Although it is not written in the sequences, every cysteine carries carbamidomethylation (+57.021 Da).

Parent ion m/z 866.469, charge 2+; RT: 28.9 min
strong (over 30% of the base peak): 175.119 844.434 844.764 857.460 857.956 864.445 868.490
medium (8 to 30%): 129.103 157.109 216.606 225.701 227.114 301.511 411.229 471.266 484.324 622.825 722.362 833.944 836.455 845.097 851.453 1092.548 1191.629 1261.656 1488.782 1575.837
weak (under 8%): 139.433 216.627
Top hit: RSPTVVLDAAHNPAGAR
Probability correct: 0.99
PTMs: none | Calculated monoisotopic mass: 1730.9176 Da | From protein: tetrahydrofolate synthase (OGH68_11900, A0ABY6I5K8) | Position in protein: 378-394 | Species: Streptomyces peucetius | Residues whose order the peaks leave open: P3-V5, L7-D8, H11-N12, P13-A16
Assignments: 157.109: y1-H2O, 175.119: y1, 227.114: b2-NH3, 471.266: y5, 622.825: b12-NH3^2, 722.362: y7, 851.453: b8-NH3, 857.460: p-H2O^2, 857.956: p-NH3^2, 864.445: y9, 868.490: b8, 1092.548: y11, 1191.629: y12, 1261.656: b12, 1488.782: y15, 1575.837: y16

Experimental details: The specimen is from Streptomyces peucetius subsp. caesius. The enzyme used for digestion was trypsin. MS/MS on Q Exactive HF, fragmentation by HCD.